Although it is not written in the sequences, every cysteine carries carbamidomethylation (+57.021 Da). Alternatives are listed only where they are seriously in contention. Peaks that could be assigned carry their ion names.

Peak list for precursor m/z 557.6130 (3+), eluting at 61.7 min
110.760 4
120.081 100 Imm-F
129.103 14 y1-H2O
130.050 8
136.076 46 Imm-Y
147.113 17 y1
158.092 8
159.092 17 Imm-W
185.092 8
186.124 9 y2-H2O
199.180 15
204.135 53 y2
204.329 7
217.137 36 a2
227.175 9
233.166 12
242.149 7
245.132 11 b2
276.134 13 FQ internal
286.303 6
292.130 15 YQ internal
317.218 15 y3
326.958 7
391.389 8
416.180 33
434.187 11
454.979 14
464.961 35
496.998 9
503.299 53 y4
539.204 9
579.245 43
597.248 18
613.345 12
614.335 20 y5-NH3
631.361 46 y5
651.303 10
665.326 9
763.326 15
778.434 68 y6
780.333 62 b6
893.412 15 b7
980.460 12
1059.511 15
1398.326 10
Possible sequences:
  MLYQDELFQWLGK [99%]
PTMs: none
Elemental formula: C79H115N17O21S
Calculated monoisotopic mass: 1669.8174 Da
Error: -0.1 ppm
Cleavages seen: 8 of 12
Protein's organism: Homo sapiens
Neutral mass: 1669.817 Da

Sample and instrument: Source organism: Homo sapiens. Proteolysis was carried out with trypsin. The data were collected using HCD fragmentation.